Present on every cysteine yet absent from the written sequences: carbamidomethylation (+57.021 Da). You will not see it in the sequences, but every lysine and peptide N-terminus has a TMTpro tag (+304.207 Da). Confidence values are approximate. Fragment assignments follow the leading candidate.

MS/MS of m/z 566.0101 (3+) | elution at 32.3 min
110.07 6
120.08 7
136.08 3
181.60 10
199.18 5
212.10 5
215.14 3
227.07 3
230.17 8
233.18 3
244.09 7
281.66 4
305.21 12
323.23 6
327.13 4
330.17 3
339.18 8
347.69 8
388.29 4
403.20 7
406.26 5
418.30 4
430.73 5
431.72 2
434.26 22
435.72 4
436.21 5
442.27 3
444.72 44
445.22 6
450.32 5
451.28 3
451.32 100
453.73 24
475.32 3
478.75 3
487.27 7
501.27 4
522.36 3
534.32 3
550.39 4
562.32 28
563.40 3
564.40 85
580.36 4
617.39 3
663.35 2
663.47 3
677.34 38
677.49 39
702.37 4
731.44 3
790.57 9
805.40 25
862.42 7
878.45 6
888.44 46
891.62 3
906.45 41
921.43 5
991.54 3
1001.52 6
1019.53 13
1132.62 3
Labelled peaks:
y1 +K: 451.32
y2 +L: 564.40
y3 +L: 677.49
y4 +L: 790.57
y5 +T: 891.62
b1 +E: 434.26
b2 +Q: 562.32
b3 +D: 677.34
b4 +Q: 805.40
b5 +T: 906.45
b6 +L: 1019.53
b7 +L: 1132.62
b5-H2O: 888.44
b6-H2O: 1001.52
a1: 406.26
a2: 534.32
a5: 878.45
a6: 991.54
int TL: 215.14
int QD: 244.09
intact tag: 305.21
Putative peptide: EQDQTLLLK, firm, 99%
Modified residues: only the fixed ones
Matched intensity: 66%
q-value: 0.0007
From protein: CLIP-associating protein 1 (Clasp1, Q80TV8)
Protein positions: 109-117
Precursor neutral mass: 1695.008 Da

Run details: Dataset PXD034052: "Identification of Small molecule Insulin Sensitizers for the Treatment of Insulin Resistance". organism=Mus musculus. Conditions of this sample: multiplex: pooled TMTpro-16plex channels of mixed experimental conditions. Cleavage enzyme: trypsin. Acquisition details: instrument Orbitrap Eclipse, fragmentation HCD.